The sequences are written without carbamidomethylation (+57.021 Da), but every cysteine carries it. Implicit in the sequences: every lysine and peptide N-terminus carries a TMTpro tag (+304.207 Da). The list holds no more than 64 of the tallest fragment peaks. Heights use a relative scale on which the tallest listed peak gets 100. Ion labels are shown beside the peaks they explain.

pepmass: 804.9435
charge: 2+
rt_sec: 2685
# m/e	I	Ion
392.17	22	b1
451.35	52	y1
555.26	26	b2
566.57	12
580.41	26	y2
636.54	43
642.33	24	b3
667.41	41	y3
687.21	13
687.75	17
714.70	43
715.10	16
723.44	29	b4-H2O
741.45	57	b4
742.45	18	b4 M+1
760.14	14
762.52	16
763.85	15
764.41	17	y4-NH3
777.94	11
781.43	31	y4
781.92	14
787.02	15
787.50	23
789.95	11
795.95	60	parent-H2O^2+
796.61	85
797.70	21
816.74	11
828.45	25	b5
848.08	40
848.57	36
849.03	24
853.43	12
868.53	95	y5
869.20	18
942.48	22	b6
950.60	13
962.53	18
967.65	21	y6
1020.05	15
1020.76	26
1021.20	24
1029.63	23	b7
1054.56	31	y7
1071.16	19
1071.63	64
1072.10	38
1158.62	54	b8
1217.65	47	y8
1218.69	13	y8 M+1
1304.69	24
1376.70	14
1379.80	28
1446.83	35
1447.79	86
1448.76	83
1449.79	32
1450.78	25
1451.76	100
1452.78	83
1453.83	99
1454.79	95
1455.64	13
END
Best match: SYSVSNSEK
P(correct): 99%
Precursor error: +4.5 ppm
Share of listed intensity explained: 34%
Cleavages seen: 8 of 8
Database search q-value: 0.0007

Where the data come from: Species: Macaca mulatta. Digestion of the proteins employed trypsin. Spectra were acquired on Orbitrap Fusion. Fragment tolerance: 0.5 m/z.